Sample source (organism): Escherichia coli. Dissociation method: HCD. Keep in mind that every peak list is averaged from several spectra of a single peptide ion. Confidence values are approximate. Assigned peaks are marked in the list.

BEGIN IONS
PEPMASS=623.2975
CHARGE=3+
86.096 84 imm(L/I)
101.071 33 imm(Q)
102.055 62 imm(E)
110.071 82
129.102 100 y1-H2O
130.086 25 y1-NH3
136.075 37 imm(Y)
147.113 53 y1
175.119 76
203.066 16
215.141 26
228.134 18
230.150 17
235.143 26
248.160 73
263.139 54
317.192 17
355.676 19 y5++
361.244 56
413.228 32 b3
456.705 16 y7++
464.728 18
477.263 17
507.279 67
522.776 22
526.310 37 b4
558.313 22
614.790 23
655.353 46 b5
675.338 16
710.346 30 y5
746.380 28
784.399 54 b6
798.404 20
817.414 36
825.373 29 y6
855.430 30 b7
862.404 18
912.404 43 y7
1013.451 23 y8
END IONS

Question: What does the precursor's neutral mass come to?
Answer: 1866.871 Da, the result of (m/z minus 1.00728) times 3.

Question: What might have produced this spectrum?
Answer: {"RQQIEEATSDYDREK": "99%"}

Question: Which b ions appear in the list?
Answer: b3, b4, b5, b6 and b7.

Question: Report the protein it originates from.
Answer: Chaperonin GroEL (groEL, P0A6F5), residues 350 to 364.

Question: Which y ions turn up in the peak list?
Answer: y1, y5, y6, y7 and y8.

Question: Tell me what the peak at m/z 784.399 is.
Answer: m/z 784.399 is b6: the first 6 residues (RQQIEE), charge 1+.